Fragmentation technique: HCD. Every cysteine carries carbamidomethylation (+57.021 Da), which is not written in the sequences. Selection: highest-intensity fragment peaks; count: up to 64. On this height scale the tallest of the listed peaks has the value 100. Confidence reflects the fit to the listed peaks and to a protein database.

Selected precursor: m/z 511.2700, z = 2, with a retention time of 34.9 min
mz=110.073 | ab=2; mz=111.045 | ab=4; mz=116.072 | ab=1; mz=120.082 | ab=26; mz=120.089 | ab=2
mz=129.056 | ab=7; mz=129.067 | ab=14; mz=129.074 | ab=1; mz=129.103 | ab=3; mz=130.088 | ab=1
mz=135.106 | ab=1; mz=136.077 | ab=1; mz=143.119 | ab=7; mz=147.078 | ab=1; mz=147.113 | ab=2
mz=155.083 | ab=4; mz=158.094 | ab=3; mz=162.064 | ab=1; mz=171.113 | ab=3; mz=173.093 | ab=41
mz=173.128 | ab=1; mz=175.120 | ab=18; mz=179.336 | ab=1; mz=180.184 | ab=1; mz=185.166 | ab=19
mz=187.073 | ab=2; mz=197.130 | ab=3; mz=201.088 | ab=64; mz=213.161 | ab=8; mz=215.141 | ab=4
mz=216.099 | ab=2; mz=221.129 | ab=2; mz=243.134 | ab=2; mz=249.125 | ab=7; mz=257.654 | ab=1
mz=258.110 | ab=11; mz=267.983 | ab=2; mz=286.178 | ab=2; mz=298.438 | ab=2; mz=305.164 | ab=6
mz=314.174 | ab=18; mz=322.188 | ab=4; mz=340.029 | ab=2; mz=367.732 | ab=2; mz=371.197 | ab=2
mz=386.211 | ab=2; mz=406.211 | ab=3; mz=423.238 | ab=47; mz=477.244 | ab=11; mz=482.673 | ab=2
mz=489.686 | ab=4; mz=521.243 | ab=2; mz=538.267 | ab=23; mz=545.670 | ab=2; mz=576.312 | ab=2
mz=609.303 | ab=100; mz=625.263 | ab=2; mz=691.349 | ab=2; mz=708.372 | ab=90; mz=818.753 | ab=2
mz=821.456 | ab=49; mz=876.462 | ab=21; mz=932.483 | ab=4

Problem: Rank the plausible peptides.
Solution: AEIVADTFR
ID confidence: fairly confident
Alternatives: none

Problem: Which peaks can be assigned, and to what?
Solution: 120.082 immonium F | 143.119 int(VA-CO) | 158.094 y1-NH3 | 171.113 int(VA) | 173.093 a2 | 175.120 y1 | 185.166 int(IV-CO) | 187.073 int(AD) | 201.088 b2 | 213.161 int(IV) | 215.141 int(EI-CO) | 221.129 int(TF-CO) | 243.134 int(EI) | 249.125 int(TF) | 286.178 a3 | 305.164 y2-NH3 | 314.174 b3 | 322.188 y2 | 406.211 y3-NH3 | 423.238 y3 | 521.243 y4-NH3 | 538.267 y4 | 609.303 y5 | 691.349 y6-NH3 | 708.372 y6 | 821.456 y7 | 932.483 y8-H2O

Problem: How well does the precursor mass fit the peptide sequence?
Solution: The calculated m/z is 511.2693, so the error is +1.4 ppm.

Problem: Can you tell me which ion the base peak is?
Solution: Peak m/z 609.303 -> y5: the last 5 residues (ADTFR), charge 1+.

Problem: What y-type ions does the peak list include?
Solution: y1, y2, y3, y4, y5, y6 and y7.